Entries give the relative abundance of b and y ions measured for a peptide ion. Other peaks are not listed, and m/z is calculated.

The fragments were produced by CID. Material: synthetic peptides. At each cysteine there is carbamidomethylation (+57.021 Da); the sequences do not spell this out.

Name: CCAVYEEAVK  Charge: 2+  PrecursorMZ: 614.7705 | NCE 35
[738.3668, 100] "y(6)"; [908.4724, 72] "y(8)"
[837.4352, 53] "y(7)"; [392.1057, 46] "b(3)"
[491.1741, 27] "b(4)"; [321.0686, 20] "b(2)"
[575.3035, 19] "y(5)"; [446.2609, 16] "y(4)"
[1082.4281, 8] "b(9)"; [534.7551, 6] "y(9)²⁺"
[983.3597, 5] "b(8)"; [317.2183, 5] "y(3)"
[912.3226, 4] "b(7)"; [654.2374, 4] "b(5)"
[783.2800, 3] "b(6)"; [1068.5031, 3] "y(9)"
[246.1812, 2] "y(2)"; [419.2213, 1] "y(7)²⁺"
[288.1554, 1] "y(5)²⁺"

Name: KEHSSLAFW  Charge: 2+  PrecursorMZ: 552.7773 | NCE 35
[900.4574, 100] "b(8)"; [450.7323, 93] "b(8)²⁺"
[753.3890, 62] "b(7)"; [352.1656, 48] "y(2)"
[205.0972, 36] "y(1)"; [682.3519, 19] "b(6)"
[395.2037, 10] "b(3)"; [377.1981, 10] "b(7)²⁺"
[847.4097, 6] "y(7)"; [423.2027, 5] "y(3)"
[710.3508, 4] "y(6)"; [482.2358, 4] "b(4)"
[536.2867, 4] "y(4)"; [258.1448, 3] "b(2)"
[569.2678, 2] "b(5)"; [623.3188, 2] "y(5)"
[976.4523, 2] "y(8)"; [424.2085, 1] "y(7)²⁺"
[285.1375, 1] "b(5)²⁺"

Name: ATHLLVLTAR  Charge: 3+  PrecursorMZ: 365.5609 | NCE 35
[347.2037, 100] "y(3)"; [460.2878, 77] "y(4)"
[318.1974, 76] "b(6)²⁺"; [230.6475, 46] "y(4)²⁺"
[635.3875, 41] "b(6)"; [246.1561, 22] "y(2)"
[374.7394, 20] "b(7)²⁺"; [536.3191, 18] "b(5)"
[280.1818, 14] "y(5)²⁺"; [268.6632, 13] "b(5)²⁺"
[425.2633, 13] "b(8)²⁺"; [174.1055, 8] "y(3)²⁺"
[559.3562, 8] "y(5)"; [423.2350, 4] "b(4)"
[748.4716, 3] "b(7)"; [173.0921, 2] "b(2)"
[175.1190, 2] "y(1)"; [310.1510, 1] "b(3)"
[155.5791, 1] "b(3)²⁺"; [672.4403, 1] "y(6)"

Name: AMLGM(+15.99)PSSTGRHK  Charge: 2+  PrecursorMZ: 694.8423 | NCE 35
[869.4588, 100] "y(8)"; [593.8035, 26] "y(11)²⁺"
[621.7896, 21] "b(12)²⁺"; [598.3420, 19] "y(5)"
[520.2258, 17] "b(5)"; [772.4060, 15] "y(7)"
[659.3237, 11] "y(12)²⁺"; [497.2943, 10] "y(4)"
[537.2615, 9] "y(10)²⁺"; [1105.5128, 8] "b(11)"
[1242.5718, 7] "b(12)"; [1073.5156, 7] "y(10)"
[553.2601, 6] "b(11)²⁺"; [435.2330, 5] "y(8)²⁺"
[1186.5997, 5] "y(11)"; [508.7507, 5] "y(9)²⁺"
[373.1904, 4] "b(4)"; [284.1717, 4] "y(2)"
[617.2786, 3] "b(6)"; [1016.4942, 3] "y(9)"
[343.1906, 2] "y(6)²⁺"; [791.3427, 2] "b(8)"
[203.0849, 2] "b(2)"; [316.1689, 2] "b(3)"
[440.2728, 2] "y(3)"; [704.3106, 1] "b(7)"
[949.4117, 1] "b(10)"; [892.3903, 1] "b(9)"

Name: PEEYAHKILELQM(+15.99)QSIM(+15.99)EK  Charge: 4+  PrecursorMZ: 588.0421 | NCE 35
[576.2872, 100] "b(14)³⁺"; [484.5891, 96] "b(12)³⁺"
[484.7455, 96] "b(8)²⁺"; [726.3801, 82] "b(12)²⁺"
[623.3069, 65] "y(5)"; [449.7041, 58] "y(7)²⁺"
[751.3655, 55] "y(6)"; [751.3694, 55] "y(18)³⁺"
[533.6010, 45] "b(13)³⁺"; [662.3508, 43] "b(11)²⁺"
[605.2979, 41] "b(15)³⁺"; [605.8088, 41] "b(10)²⁺"
[898.4009, 38] "y(7)"; [536.2748, 37] "y(4)"
[570.2754, 36] "y(9)²⁺"; [727.3046, 32] "b(6)"
[423.1908, 20] "y(3)"; [799.8978, 19] "b(13)²⁺"
[513.7333, 17] "y(8)²⁺"; [541.2875, 16] "b(9)²⁺"
[541.6213, 16] "y(13)³⁺"; [441.9030, 14] "b(11)³⁺"
[692.0043, 13] "b(17)³⁺"; [708.3552, 9] "y(17)³⁺"
[276.1554, 8] "y(2)"; [880.4577, 6] "y(14)²⁺"
[428.2034, 6] "b(7)²⁺"; [863.9271, 6] "b(14)²⁺"
[376.1864, 5] "y(6)²⁺"; [356.1452, 4] "b(3)"
[691.3387, 4] "y(11)²⁺"; [907.4431, 4] "b(15)²⁺"
[312.1571, 4] "y(5)²⁺"; [855.3995, 3] "b(7)"
[227.1026, 3] "b(2)"; [364.1559, 3] "b(6)²⁺"
[404.2083, 2] "b(10)³⁺"; [665.3410, 2] "y(16)³⁺"
[747.8807, 2] "y(12)²⁺"; [963.9851, 2] "b(16)²⁺"
[811.9282, 2] "y(13)²⁺"; [519.2086, 2] "b(4)"
[268.6411, 1] "y(4)²⁺"; [1081.5676, 1] "b(9)"
[361.1941, 1] "b(9)³⁺"; [285.8047, 1] "b(7)³⁺"
[968.4836, 1] "b(8)"; [212.0990, 1] "y(3)²⁺"
[1026.4595, 1] "y(8)"; [1037.5028, 1] "b(17)²⁺"
[323.4994, 1] "b(8)³⁺"; [1210.6102, 1] "b(10)"
[590.2457, 1] "b(5)"; [1102.0242, 1] "b(18)²⁺"
[1323.6943, 1] "b(11)"; [997.5079, 1] "y(16)²⁺"
[1268.5861, 1] "y(10)"; [1062.0292, 1] "y(17)²⁺"

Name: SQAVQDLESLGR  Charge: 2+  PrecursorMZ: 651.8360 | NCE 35
[917.4687, 100] "y(8)"; [1087.5742, 66] "y(10)"
[432.2565, 46] "y(4)"; [789.4101, 45] "y(7)"
[1016.5371, 37] "y(9)"; [287.1350, 36] "b(3)"
[386.2034, 28] "b(4)"; [561.2991, 28] "y(5)"
[216.0979, 25] "b(2)"; [871.4156, 20] "b(8)"
[232.1404, 18] "y(2)"; [674.3832, 17] "y(6)"
[1071.5317, 15] "b(10)"; [629.2889, 10] "b(6)"
[514.2620, 10] "b(5)"; [742.3730, 10] "b(7)"
[345.2245, 8] "y(3)"; [958.4476, 6] "b(9)"
[544.2908, 6] "y(10)²⁺"; [1128.5531, 4] "b(11)"
[459.2380, 2] "y(8)²⁺"; [608.3200, 2] "y(11)²⁺"
[508.7722, 1] "y(9)²⁺"; [395.2087, 1] "y(7)²⁺"

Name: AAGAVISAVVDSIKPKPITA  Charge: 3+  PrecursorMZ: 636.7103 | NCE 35
[769.9612, 100] "y(15)²⁺"; [713.4192, 38] "y(14)²⁺"
[669.9032, 14] "y(13)²⁺"; [370.2085, 12] "b(5)"
[271.1401, 8] "b(4)"; [483.2926, 6] "b(6)"
[570.3246, 3] "b(7)"; [584.8505, 3] "y(11)²⁺"
[535.3162, 3] "y(10)²⁺"; [477.8028, 2] "y(9)²⁺"
[626.3872, 2] "y(6)"; [200.1030, 2] "b(3)"
[954.5255, 1] "b(11)"; [954.5983, 1] "y(9)"
[754.4457, 1] "b(16)²⁺"; [754.4822, 1] "y(7)"
[839.4985, 1] "b(10)"; [740.4301, 1] "b(9)"
[401.2395, 1] "y(4)"; [859.5142, 1] "b(18)²⁺"
[867.5662, 1] "y(8)"; [377.7447, 1] "y(7)²⁺"
[1069.6252, 1] "y(10)"; [1041.5575, 1] "b(12)"
[1154.6416, 1] "b(13)"; [529.3344, 1] "y(5)"
[1282.7366, 1] "b(14)"; [191.1026, 1] "y(2)"
[802.9722, 1] "b(17)²⁺"; [265.1708, 1] "y(5)²⁺"
[1267.7620, 1] "y(12)"

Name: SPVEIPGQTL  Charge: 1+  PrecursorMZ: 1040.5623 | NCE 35
[515.2824, 100] "y(5)"; [808.4199, 21] "b(8)"
[909.4677, 13] "b(9)"; [526.2871, 12] "b(5)"
[628.3665, 11] "y(6)"; [757.4091, 2] "y(7)"
[413.2031, 2] "b(4)"; [623.3399, 1] "b(6)"
[680.3614, 1] "b(7)"; [856.4775, 1] "y(8)"
[361.2082, 1] "y(3)"; [953.5302, 1] "y(9)"
[418.2296, 1] "y(4)"

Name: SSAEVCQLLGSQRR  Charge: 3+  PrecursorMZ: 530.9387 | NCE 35
[708.8486, 100] "b(13)²⁺"; [708.8724, 100] "y(12)²⁺"
[673.3539, 43] "y(11)²⁺"; [608.8326, 38] "y(10)²⁺"
[559.2984, 16] "y(9)²⁺"; [474.2195, 7] "b(5)"
[752.3884, 6] "y(13)²⁺"; [175.0713, 6] "b(2)"
[175.1190, 6] "y(1)"; [375.1510, 5] "b(4)"
[479.2831, 3] "y(8)²⁺"; [459.2786, 2] "y(3)"
[302.1697, 2] "y(5)²⁺"; [246.1084, 2] "b(3)"
[716.4162, 1] "y(6)"; [415.2538, 1] "y(7)²⁺"
[358.7117, 1] "y(6)²⁺"; [273.6590, 1] "y(4)²⁺"
[875.3928, 1] "b(8)"; [634.2501, 1] "b(6)"
[230.1430, 1] "y(3)²⁺"; [988.4768, 1] "b(9)"
[331.2201, 1] "y(2)"; [762.3087, 1] "b(7)"
[166.1137, 1] "y(2)²⁺"; [829.5002, 1] "y(7)"

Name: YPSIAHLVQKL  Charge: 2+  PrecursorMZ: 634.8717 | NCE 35
[569.3244, 100] "b(10)²⁺"; [1009.5466, 75] "b(9)"
[553.3400, 67] "y(10)²⁺"; [881.4880, 46] "b(8)"
[504.8137, 37] "y(9)²⁺"; [808.5040, 37] "y(7)"
[487.3239, 28] "y(4)"; [1008.6201, 26] "y(9)"
[737.4669, 23] "y(6)"; [782.4196, 20] "b(7)"
[505.2769, 19] "b(9)²⁺"; [260.1969, 18] "y(2)"
[600.4079, 15] "y(5)"; [669.3355, 11] "b(6)"
[921.5880, 10] "y(8)"; [261.1234, 9] "b(2)"
[388.2554, 9] "y(3)"; [532.2766, 8] "b(5)"
[348.1554, 7] "b(3)"; [461.2395, 6] "b(4)"
[461.2976, 6] "y(8)²⁺"; [369.2371, 3] "y(6)²⁺"
[441.2476, 3] "b(8)²⁺"; [404.7556, 3] "y(7)²⁺"
[1105.6729, 3] "y(10)"; [1137.6415, 1] "b(10)"
[335.1714, 1] "b(6)²⁺"

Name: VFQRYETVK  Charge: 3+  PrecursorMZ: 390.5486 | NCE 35
[462.2509, 100] "y(7)²⁺"; [535.7851, 60] "y(8)²⁺"
[462.7323, 50] "b(7)²⁺"; [247.1441, 11] "b(2)"
[398.2216, 5] "y(6)²⁺"; [347.2289, 2] "y(3)"
[375.2027, 1] "b(3)"; [147.1128, 1] "y(1)"
[476.2715, 1] "y(4)"; [266.1555, 1] "b(4)²⁺"
[412.2085, 1] "b(6)²⁺"; [639.3348, 1] "y(5)"
[512.2665, 1] "b(8)²⁺"; [924.4574, 1] "b(7)"
[246.1812, 1] "y(2)"; [320.1711, 1] "y(5)²⁺"
[531.3038, 1] "b(4)"; [823.4097, 1] "b(6)"
[795.4359, 1] "y(6)"; [694.3671, 1] "b(5)"
[174.1181, 1] "y(3)²⁺"; [238.6394, 1] "y(4)²⁺"

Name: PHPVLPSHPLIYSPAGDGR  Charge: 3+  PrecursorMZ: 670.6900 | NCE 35
[888.4756, 100] "y(17)²⁺"; [235.1190, 13] "b(2)"
[790.4150, 8] "y(15)²⁺"; [573.3011, 4] "y(11)²⁺"
[659.3107, 3] "y(7)"; [733.8730, 3] "y(14)²⁺"
[572.2787, 3] "y(6)"; [865.4679, 3] "b(8)"
[822.3741, 2] "y(8)"; [538.3060, 2] "b(10)²⁺"
[1145.5950, 2] "y(11)"; [594.8480, 2] "b(11)²⁺"
[935.4581, 2] "y(9)"; [719.8957, 1] "b(13)²⁺"
[544.3242, 1] "b(5)"; [839.9492, 1] "y(16)²⁺"
[232.1404, 1] "y(2)"; [803.9407, 1] "b(15)²⁺"
[431.2401, 1] "b(4)"; [468.2327, 1] "y(9)²⁺"
[918.4756, 1] "b(18)²⁺"; [433.2376, 1] "b(8)²⁺"
[728.4090, 1] "b(7)"; [957.0051, 1] "y(18)²⁺"
[404.1888, 1] "y(4)"; [685.3466, 1] "y(13)²⁺"
[475.2259, 1] "y(5)"; [1466.7386, 1] "y(14)"
[330.1590, 1] "y(7)²⁺"; [1048.5422, 1] "y(10)"
[332.1717, 1] "b(3)"; [768.4221, 1] "b(14)²⁺"
[832.4514, 1] "b(16)²⁺"; [286.6430, 1] "y(6)²⁺"
[347.1674, 1] "y(3)"; [238.1166, 1] "y(5)²⁺"
[676.3797, 1] "b(12)²⁺"; [962.5207, 1] "b(9)"
[1188.6888, 1] "b(11)"; [216.1237, 1] "b(4)²⁺"
[1282.6538, 1] "y(12)"; [1075.6047, 1] "b(10)"
[321.1921, 1] "b(6)²⁺"

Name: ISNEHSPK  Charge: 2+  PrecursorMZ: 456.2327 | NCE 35
[399.6907, 100] "y(7)²⁺"; [244.1656, 48] "y(2)"
[711.3420, 43] "y(6)"; [356.1747, 40] "y(6)²⁺"
[444.2089, 32] "b(4)"; [798.3741, 28] "y(7)"
[331.1976, 27] "y(3)"; [581.2678, 24] "b(5)"
[765.3526, 19] "b(7)"; [201.1234, 18] "b(2)"
[668.2998, 18] "b(6)"; [597.2991, 16] "y(5)"
[468.2565, 14] "y(4)"; [383.1799, 11] "b(7)²⁺"
[147.1128, 10] "y(1)"; [315.1663, 9] "b(3)"
[291.1375, 5] "b(5)²⁺"; [299.1532, 2] "y(5)²⁺"